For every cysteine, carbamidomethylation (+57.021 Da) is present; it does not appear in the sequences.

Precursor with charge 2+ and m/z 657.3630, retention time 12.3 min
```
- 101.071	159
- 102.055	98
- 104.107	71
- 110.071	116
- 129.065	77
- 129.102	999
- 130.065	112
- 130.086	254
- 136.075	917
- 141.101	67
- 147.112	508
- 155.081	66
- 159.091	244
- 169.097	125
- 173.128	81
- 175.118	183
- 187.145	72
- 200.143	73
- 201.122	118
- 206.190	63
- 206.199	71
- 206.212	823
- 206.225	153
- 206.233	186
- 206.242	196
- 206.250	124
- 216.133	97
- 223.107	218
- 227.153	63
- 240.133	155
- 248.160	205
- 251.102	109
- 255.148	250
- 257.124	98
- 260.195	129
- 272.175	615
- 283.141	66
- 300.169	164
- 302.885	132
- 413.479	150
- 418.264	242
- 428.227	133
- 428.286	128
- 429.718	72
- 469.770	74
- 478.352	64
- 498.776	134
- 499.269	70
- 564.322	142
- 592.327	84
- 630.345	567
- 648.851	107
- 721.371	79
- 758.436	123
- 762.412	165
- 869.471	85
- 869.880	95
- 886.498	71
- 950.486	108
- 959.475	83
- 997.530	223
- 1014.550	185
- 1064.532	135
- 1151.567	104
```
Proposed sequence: WLQQKPDGTIK
Confidence in the match: 99%
Close rivals: none close
PTMs: none | Formula: C60H96N16O17 | Error: -1.9 ppm | Bonds covered: 8 of 10 | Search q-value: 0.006 | Cleavage: one end was not made by the enzyme
Peak annotations:
```
- 101.071	159 immonium Q
- 102.055	98 ?
- 104.107	71 ?
- 110.071	116 ?
- 129.065	77 ?
- 129.102	999 y1-H2O+
- 130.065	112 ?
- 130.086	254 y1-NH3+
- 136.075	917 ?
- 141.101	67 ?
- 147.112	508 y1+
- 155.081	66 ?
- 159.091	244 immonium W
- 169.097	125 ?
- 173.128	81 ?
- 175.118	183 ?
- 187.145	72 ?
- 200.143	73 ?
- 201.122	118 ?
- 206.190	63 ?
- 206.199	71 ?
- 206.212	823 ?
- 206.225	153 ?
- 206.233	186 ?
- 206.242	196 ?
- 206.250	124 ?
- 216.133	97 ?
- 223.107	218 ?
- 227.153	63 ?
- 240.133	155 ?
- 248.160	205 ?
- 251.102	109 ?
- 255.148	250 ?
- 257.124	98 ?
- 260.195	129 y2+
- 272.175	615 a2+
- 283.141	66 ?
- 300.169	164 b2+
- 302.885	132 ?
- 413.479	150 ?
- 418.264	242 y4+
- 428.227	133 b3+
- 428.286	128 ?
- 429.718	72 ?
- 469.770	74 ?
- 478.352	64 ?
- 498.776	134 y9-H2O++
- 499.269	70 y9-NH3++
- 564.322	142 y10++
- 592.327	84 ?
- 630.345	567 y6+
- 648.851	107 p-NH3++
- 721.371	79 ?
- 758.436	123 y7+
- 762.412	165 ?
- 869.471	85 y8-NH3+
- 869.880	95 ?
- 886.498	71 y8+
- 950.486	108 ?
- 959.475	83 ?
- 997.530	223 y9-NH3+
- 1014.550	185 y9+
- 1064.532	135 ?
- 1151.567	104 ?
```

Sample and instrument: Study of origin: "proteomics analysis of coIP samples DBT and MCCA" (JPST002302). organism=Mus musculus. Protein digestion was performed with trypsin. Note that the data were acquired on Q Exactive with HCD fragmentation.